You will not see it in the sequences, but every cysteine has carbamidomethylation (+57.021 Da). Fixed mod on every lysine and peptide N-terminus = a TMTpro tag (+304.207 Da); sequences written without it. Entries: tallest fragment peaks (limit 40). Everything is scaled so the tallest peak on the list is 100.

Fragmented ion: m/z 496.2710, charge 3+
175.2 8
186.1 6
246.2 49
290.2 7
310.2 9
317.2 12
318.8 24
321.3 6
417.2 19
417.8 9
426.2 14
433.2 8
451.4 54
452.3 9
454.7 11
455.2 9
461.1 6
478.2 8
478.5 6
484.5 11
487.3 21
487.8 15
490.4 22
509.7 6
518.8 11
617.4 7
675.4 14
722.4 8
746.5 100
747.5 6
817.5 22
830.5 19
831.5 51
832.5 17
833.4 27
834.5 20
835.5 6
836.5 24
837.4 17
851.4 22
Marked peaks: y_1 at 451.4 | y_2²⁺ at 290.2 | y_3²⁺ at 318.8 | y_6²⁺ at 484.5 | b_4 at 722.4 | b_5 at 851.4 | b_5²⁺ at 426.2 | b_6²⁺ at 454.7 | b_7²⁺ at 518.8 | y_1-H2O at 433.2 | b_3-H2O at 617.4 | b_5-H2O at 833.4 | b_5-H2O²⁺ at 417.2 | b_7-H2O²⁺ at 509.7 | precursor-H2O³⁺ at 490.4 | y_1 13C at 452.3
Peptide call: TNDSEGQK
Est. probability: 99%
Mods: only the fixed ones; Monoisotopic mass: 1485.7920 Da; Mass error: -0.6 ppm; Backbone bonds with an ion: 5 of 7; Protein's organism: Homo sapiens; Precursor neutral mass: 1485.791 Da

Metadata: Organism of origin: Homo sapiens. The study examines changes in RNA-binding proteins in malignant pleural mesothelioma using orthogonal organic phase separation (OOPS). Interfaces (RNA-bound proteins) and inputs (total proteome) of three patient-derived mesothelioma cell lines and healthy primary control cells grown under standard conditions were TMT-multiplexed and analysed, with each deposited result covering all cell lines. Sample details: material: cultured cells; extract: OOPS interface (RNA-bound proteins); mixed conditions: mesothelioma patient-derived cell lines 7T, 8T, 13T and healthy primary control cells. Protein digestion was performed with trypsin. How were the spectra acquired? On Orbitrap Fusion Lumos, using CID. Low-resolution MS/MS; allow 0.5 m/z on fragment masses.